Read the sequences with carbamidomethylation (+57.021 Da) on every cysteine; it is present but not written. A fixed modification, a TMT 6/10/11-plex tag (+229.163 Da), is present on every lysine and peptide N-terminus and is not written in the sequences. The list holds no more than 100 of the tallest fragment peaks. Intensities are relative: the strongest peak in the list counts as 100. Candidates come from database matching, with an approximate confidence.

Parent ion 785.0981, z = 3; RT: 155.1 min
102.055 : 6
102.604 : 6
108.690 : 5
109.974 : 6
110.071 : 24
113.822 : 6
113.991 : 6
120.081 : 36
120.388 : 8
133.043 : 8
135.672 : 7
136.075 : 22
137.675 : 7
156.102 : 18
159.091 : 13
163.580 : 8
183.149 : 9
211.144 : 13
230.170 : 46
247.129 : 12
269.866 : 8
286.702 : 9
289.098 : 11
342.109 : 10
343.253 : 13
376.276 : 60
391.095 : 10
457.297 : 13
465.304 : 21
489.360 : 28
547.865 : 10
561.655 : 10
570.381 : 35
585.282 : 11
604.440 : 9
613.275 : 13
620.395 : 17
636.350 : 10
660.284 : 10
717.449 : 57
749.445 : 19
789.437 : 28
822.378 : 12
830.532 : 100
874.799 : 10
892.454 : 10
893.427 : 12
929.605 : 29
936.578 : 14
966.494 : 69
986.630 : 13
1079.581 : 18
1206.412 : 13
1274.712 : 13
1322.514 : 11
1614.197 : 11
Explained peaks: y1+ 376.276, y2+ 489.360, y3+ 620.395, y4+ 749.445, y6+ 966.494, y7+ 1079.581, y14++ 892.454, b1+ 343.253, b2+ 457.297, b3+ 570.381, b4+ 717.449, b5+ 830.532, b6+ 929.605, b7+ 986.630, b10+ 1274.712, CGA internal 289.098, immonium E 102.055, immonium F 120.081, immonium C(cam) 133.043, tag ion 230.170
Suggested sequence: LNIFLVGCGAIGCEMLK (99%)
PTMs: only the fixed ones
Elemental formula: C99[13C]8H179N23[15N]2O27S3
Calculated monoisotopic mass: 2352.2773 Da
Mass error: -2.1 ppm
Matched intensity: 59%
Bond coverage: 13 of 16
Taxon: Felis catus
Observed mass: 2352.272 Da
Residues the ladder does not order: C8-A10, G12-C13

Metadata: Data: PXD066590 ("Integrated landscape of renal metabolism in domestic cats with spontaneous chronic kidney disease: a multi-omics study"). Material from Felis catus was analysed. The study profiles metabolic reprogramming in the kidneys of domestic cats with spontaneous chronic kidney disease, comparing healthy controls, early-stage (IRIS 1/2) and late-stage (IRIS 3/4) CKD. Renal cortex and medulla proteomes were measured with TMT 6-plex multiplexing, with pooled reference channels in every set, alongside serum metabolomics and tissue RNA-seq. The digest was prepared with trypsin. Data acquired on Orbitrap Fusion Lumos.